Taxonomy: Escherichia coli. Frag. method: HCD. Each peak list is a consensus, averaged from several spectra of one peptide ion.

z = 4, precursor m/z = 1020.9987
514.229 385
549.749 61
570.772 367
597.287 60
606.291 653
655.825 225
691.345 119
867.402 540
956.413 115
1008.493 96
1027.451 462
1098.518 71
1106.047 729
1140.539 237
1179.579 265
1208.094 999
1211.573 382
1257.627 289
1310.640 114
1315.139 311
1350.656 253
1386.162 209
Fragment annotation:
514.229: b10++
570.772: b11++
597.287: b12-H2O++
606.291: b12++
655.825: b13++
691.345: b14++
956.413: b9
1008.493: y11
1027.451: b10
1106.047: y21++
1140.539: b11
1179.579: y22++
1208.094: y23++
1211.573: b12
1257.627: y24++
1310.640: b13
1315.139: y25++
1350.656: y26++
1386.162: y27++
First choice: SGIAHTMEEALAVAADVGFPC[+57.0215]IIRPSFTMGGSGGGIAYNR
P(correct): 90%
PTMs: carbamidomethylation on C21
Formula: C177H278N50O55S3
Explained intensity: 90%
Order taken from the database: S1-E9, P20-M29, G30-R40